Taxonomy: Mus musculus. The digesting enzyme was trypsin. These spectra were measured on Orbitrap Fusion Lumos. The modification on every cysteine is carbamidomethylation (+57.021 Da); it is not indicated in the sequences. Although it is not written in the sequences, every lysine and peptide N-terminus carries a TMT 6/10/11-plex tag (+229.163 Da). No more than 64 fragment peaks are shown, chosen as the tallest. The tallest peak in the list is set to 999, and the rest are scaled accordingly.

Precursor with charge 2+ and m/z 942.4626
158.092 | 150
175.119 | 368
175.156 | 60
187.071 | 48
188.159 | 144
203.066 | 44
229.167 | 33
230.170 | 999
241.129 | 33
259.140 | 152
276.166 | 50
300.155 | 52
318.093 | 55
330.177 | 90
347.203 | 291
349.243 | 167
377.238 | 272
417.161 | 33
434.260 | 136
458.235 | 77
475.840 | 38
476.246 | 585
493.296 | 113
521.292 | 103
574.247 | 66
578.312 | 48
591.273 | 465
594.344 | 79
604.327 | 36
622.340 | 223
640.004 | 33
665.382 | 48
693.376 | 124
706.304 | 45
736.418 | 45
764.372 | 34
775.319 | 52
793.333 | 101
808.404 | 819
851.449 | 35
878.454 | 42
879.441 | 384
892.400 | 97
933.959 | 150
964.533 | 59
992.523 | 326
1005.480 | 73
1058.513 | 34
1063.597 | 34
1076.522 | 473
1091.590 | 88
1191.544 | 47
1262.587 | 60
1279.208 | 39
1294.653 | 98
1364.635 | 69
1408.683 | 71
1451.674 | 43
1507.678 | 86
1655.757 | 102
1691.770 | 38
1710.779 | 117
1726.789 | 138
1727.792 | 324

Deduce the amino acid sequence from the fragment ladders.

At charge 2+, a precursor m/z of 942.4626 gives a neutral mass of 1882.911 Da.

y series, read from the C-terminus, starting from water plus a proton (19.018):
y1 175.119: +156.101 = R
y2 276.166: +101.047 = T
y3 347.203: +71.037 = A
y4 476.246: +129.043 = E
y5 591.273: +115.027 = D
y6 706.304: +115.031 = D
y7 793.333: +87.029 = S
y8 892.400: +99.067 = V
y9 1005.480: +113.080 = L/I
y10 1076.522: +71.042 = A
y11 1191.544: +115.022 = D
y12 1262.587: +71.043 = A
y 1507.678: +245.091 = a gap that may be M + N (this step gives no order)
The last y ion falls 376.24 short of MH+, which corresponds to F with the terminal +229.16

For the b series, read from the N-terminus and start from a proton (1.007):
b1 377.238: +376.231 = F with the terminal +229.16
b2 434.260: +57.022 = G
b3 521.292: +87.032 = S
b4 622.340: +101.048 = T
b5 693.376: +71.036 = A
b6 808.404: +115.028 = D
b7 879.441: +71.037 = A
b8 992.523: +113.082 = L/I
b9 1091.590: +99.067 = V
b 1408.683: +317.093 = a gap, left open

Peptide match FGSTADALVSDDEATR; calc. mass 1882.911 Da. The steps do not tell L from I, so the letters chosen there are not shown by the ladders.

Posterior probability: 99%
Fragment annotation:
  175.12 y1
  276.17 y2
  347.20 y3
  476.25 y4
  591.27 y5
  706.30 y6
  793.33 y7
  892.40 y8
  1005.48 y9
  1076.52 y10
  1191.54 y11
  1262.59 y12
  1507.68 y15
  377.24 b1
  434.26 b2
  521.29 b3
  622.34 b4
  693.38 b5
  808.40 b6
  879.44 b7
  992.52 b8
  1091.59 b9
  1408.68 b12
  158.09 y1-NH3
  259.14 y2-NH3
  330.18 y3-NH3
  458.24 y4-H2O
  574.25 y5-NH3
  775.32 y7-H2O
  1058.51 y10-H2O
  604.33 b4-H2O
  349.24 a1
  493.30 a3
  594.34 a4
  665.38 a5
  851.45 a7
  964.53 a8
  1063.60 a9
  187.07 internal AD
  203.07 internal SD
  300.16 internal DAL
  318.09 internal SDD
  417.16 internal VSDD
  230.17 cleaved tag